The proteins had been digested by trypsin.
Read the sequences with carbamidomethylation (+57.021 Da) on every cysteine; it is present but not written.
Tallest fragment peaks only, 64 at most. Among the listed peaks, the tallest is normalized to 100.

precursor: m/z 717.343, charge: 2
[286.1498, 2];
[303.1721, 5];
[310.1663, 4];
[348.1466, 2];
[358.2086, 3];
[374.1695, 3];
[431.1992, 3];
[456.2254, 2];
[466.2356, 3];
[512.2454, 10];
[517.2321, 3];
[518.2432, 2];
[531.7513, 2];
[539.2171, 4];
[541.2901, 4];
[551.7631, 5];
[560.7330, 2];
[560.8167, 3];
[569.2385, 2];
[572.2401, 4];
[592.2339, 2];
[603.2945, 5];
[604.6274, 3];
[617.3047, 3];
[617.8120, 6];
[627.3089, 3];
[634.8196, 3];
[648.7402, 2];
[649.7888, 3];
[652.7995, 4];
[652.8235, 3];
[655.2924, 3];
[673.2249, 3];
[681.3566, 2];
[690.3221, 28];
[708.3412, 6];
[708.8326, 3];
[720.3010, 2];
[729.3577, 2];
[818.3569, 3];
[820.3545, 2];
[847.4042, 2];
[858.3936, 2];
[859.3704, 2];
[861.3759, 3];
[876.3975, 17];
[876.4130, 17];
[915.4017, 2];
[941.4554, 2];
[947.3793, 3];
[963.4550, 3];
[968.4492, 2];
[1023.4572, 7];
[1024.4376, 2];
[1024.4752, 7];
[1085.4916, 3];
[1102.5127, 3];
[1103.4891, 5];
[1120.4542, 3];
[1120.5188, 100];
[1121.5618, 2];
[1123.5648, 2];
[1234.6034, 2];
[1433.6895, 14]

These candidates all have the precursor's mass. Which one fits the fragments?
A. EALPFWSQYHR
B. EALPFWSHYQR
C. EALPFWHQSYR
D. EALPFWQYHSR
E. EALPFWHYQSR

Answer: B
A count of matched b and y ions gives 7 for A, 10 for B, 6 for C, 6 for D and 6 for E.

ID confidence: firm
Peak annotations:
* 286.1498 = y2-NH3
* 303.1721 = y2
* 358.2086 = int LPF
* 431.1992 = int PFW
* 466.2356 = y3
* 512.2454 = y7++
* 551.7631 = y8-H2O++
* 603.2945 = y4
* 617.3047 = y9++
* 652.8235 = y10++
* 655.2924 = int PFWSH
* 690.3221 = y5
* 708.3412 = parent-H2O++
* 708.8326 = parent-NH3++
* 818.3569 = int PFWSHY
* 858.3936 = y6-H2O
* 859.3704 = y6-NH3
* 876.4130 = y6
* 968.4492 = b8
* 1023.4572 = y7
* 1102.5127 = y8-H2O
* 1103.4891 = y8-NH3
* 1120.5188 = y8